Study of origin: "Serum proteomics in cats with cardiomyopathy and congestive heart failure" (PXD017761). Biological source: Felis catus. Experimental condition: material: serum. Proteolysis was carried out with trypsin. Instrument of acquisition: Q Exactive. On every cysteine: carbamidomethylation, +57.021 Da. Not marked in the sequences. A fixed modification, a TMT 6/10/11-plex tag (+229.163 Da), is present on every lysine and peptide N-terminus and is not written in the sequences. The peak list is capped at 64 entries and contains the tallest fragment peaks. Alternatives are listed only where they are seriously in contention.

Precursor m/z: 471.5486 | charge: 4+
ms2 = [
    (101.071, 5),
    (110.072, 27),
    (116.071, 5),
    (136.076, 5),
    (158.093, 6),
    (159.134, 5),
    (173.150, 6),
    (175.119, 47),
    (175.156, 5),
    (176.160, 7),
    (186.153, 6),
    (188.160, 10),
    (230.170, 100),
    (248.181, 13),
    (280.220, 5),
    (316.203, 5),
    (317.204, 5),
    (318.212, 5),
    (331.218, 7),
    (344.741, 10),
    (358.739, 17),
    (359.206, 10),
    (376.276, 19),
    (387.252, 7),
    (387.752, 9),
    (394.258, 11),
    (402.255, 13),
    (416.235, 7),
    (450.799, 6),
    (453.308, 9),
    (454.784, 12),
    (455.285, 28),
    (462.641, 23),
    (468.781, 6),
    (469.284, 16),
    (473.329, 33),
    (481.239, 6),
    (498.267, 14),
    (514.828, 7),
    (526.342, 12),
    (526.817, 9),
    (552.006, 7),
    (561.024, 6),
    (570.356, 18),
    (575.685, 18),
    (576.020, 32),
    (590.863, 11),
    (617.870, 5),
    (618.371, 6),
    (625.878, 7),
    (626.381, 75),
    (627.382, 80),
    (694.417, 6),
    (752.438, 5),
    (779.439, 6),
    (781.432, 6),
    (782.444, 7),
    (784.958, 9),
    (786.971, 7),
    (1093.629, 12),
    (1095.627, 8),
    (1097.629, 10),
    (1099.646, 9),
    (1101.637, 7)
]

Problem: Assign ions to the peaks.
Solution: 101.071 is immonium Q; 158.093 is y1-NH3; 175.119 is y1; 230.170 is cleaved tag; 358.739 is b2²⁺; 394.258 is b3²⁺; 450.799 is b4²⁺; 462.641 is b6³⁺; 481.239 is y4-NH3; 498.267 is y4; 514.828 is b5²⁺; 570.356 is b9³⁺

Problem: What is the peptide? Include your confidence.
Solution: KEAIQKPPER, confident

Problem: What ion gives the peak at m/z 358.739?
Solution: m/z 358.739 corresponds to b2²⁺, i.e. the first 2 residues (KE), charge 2+.

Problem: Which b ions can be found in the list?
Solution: b2, b3, b4, b5, b6 and b9.

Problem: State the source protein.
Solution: IgA constant region (A0A291NGR8), residues 199 to 208 (other genes whose proteins hold it: 21).